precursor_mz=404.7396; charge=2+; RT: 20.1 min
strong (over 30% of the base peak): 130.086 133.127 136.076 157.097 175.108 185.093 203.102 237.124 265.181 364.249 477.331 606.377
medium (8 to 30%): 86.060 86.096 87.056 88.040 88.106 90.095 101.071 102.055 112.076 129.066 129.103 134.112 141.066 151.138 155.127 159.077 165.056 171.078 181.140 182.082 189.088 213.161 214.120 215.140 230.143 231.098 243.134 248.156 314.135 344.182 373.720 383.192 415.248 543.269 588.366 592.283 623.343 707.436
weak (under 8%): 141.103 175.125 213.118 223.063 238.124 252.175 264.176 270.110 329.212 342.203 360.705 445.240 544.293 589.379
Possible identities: {"TTELVNK(+4)": 0.99}
Modified residues: a SILAC label on K7
Monoisotopic mass: 807.4640 Da
Explained intensity: 51%
Bonds covered: 5 of 6
Protein match: DNA repair protein RAD50 (RAD50, Q92878)
Protein's organism: Homo sapiens
Neutral mass: 807.465 Da
Stretches of unproven order: none
Ions assigned:
mz,ion
151.138,y1 +K(+4)
265.181,y2 +N
364.249,y3 +V
477.331,y4 +L
606.377,y5 +E
203.102,b2 +TT
544.293,b5 +ELV
133.127,y1-H2O
134.112,y1-NH3
248.156,y2-NH3
588.366,y5-H2O
185.093,b2-H2O
314.135,b3-H2O
175.108,a2
213.161,LV internal
214.120,VN internal
215.140,EL-CO internal
231.098,TE internal
243.134,EL internal
342.203,ELV internal
344.182,TEL internal
86.096,imm(L/I)
87.056,imm(N)
102.055,imm(E)

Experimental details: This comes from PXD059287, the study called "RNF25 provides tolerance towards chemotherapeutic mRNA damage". organism=Homo sapiens. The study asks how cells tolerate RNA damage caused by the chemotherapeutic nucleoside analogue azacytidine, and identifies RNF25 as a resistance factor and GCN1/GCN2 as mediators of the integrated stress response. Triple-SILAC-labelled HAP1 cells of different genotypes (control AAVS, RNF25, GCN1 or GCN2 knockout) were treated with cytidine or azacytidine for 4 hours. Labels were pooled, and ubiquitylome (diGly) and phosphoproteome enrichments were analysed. Protein digestion was performed with trypsin. Setup: Q Exactive Plus, HCD.